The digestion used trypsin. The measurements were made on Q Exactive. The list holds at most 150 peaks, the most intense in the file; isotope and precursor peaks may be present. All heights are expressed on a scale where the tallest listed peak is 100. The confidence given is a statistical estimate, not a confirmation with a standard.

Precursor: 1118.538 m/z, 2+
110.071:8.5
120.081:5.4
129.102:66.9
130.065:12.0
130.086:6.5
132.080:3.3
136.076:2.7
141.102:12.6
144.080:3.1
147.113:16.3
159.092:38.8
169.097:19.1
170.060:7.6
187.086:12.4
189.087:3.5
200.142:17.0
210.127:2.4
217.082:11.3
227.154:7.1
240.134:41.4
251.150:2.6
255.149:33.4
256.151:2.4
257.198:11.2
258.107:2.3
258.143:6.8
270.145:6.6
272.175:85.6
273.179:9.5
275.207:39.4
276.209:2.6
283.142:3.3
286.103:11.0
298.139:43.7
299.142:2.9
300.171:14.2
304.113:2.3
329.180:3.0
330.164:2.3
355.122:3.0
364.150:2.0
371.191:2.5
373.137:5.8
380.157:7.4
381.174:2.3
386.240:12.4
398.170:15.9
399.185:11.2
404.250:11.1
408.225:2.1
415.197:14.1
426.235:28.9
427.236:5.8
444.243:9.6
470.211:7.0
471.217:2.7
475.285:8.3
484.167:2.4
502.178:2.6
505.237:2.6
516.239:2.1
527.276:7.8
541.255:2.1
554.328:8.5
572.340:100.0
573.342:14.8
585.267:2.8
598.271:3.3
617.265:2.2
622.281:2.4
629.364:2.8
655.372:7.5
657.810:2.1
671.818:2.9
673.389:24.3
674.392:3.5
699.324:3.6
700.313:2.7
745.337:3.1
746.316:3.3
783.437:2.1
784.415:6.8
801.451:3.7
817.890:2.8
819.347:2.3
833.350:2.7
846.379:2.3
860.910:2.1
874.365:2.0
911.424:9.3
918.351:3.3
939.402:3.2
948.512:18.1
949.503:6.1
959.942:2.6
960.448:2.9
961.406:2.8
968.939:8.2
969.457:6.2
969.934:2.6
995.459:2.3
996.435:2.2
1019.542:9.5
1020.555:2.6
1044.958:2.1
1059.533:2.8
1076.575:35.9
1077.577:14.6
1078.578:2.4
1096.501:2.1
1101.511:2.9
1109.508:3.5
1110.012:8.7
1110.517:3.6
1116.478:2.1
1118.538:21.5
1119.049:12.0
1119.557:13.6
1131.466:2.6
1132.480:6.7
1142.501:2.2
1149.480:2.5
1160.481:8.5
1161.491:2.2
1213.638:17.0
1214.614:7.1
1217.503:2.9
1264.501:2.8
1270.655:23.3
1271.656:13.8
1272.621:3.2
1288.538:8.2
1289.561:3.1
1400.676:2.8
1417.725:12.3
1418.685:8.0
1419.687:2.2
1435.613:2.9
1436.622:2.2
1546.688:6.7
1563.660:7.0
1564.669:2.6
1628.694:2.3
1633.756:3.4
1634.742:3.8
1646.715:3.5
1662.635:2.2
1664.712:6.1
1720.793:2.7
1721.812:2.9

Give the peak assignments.
110.071 (Imm-H), 120.081 (Imm-F), 129.102 (y1-H2O), 130.086 (y1-NH3), 141.102 (internal-PA-CO), 147.113 (y1), 159.092 (Imm-W), 169.097 (internal-PA), 189.087 (internal-TS), 217.082 (internal-DT), 240.134 (internal-EK-H2O), 257.198 (y2-H2O), 258.143 (internal-EK), 270.145 (internal-TPA), 272.175 (a2), 273.179 (a2 iso1), 275.207 (y2), 276.209 (y2 iso1), 286.103 (internal-DTS-H2O), 298.139 (internal-PAE), 299.142 (internal-PAE iso1), 300.171 (b2), 304.113 (internal-DTS), 329.180 (internal-AEK), 330.164 (internal-IDT), 364.150 (internal-SEF), 386.240 (y3-H2O), 399.185 (internal-TPAE), 404.250 (y3), 415.197 (b3), 426.235 (internal-PAEK), 427.236 (internal-PAEK iso1), 475.285 (y4), 516.239 (b4), 554.328 (y5-H2O), 572.340 (y5), 573.342 (y5 iso1), 585.267 (b5-H2O), 655.372 (y6-H2O), 673.389 (y6), 674.392 (y6 iso1), 783.437 (y7-H2O), 784.415 (y7-NH3), 801.451 (y7), 819.347 (b7), 860.910 (y16 2+), 911.424 (y17 2+), 948.512 (y8), 959.942 (y18-H2O 2+), 960.448 (y18-H2O 2+ iso1), 968.939 (y18 2+), 1019.542 (y9), 1059.533 (y10-NH3), 1076.575 (y10), 1077.577 (y10 iso1), 1078.578 (y10 iso2), 1109.508 (parent-H2O 2+), 1110.012 (parent-NH3 2+), 1110.517 (parent-NH3 2+ iso1), 1118.538 (parent 2+), 1119.049 (parent 2+ iso1), 1119.557 (parent 2+ iso2), 1142.501 (b10-H2O), 1160.481 (b10), 1161.491 (b10 iso1), 1213.638 (y11), 1217.503 (b11), 1270.655 (y12), 1271.656 (y12 iso1), 1288.538 (b12), 1400.676 (y13-NH3), 1417.725 (y13), 1435.613 (b13), 1436.622 (b13 iso1), 1546.688 (b14-NH3), 1563.660 (b14), 1564.669 (b14 iso1), 1646.715 (b15-H2O), 1664.712 (b15), 1720.793 (y16)

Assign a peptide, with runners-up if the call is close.
WIDTSSEFGHGAFQTPAEKK, 99%

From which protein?
Large ribosomal subunit protein uL3 (rpl-3, P59671), residues 359 to 378.

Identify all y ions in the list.
y1, y2, y3, y4, y5, y6, y7, y8, y9, y10, y11, y12, y13, y16, y17 and y18.

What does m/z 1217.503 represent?
Identity of m/z 1217.503: b11 - the first 11 residues (WIDTSSEFGHG), charge 1+.

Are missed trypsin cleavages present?
1, C-terminal to K19.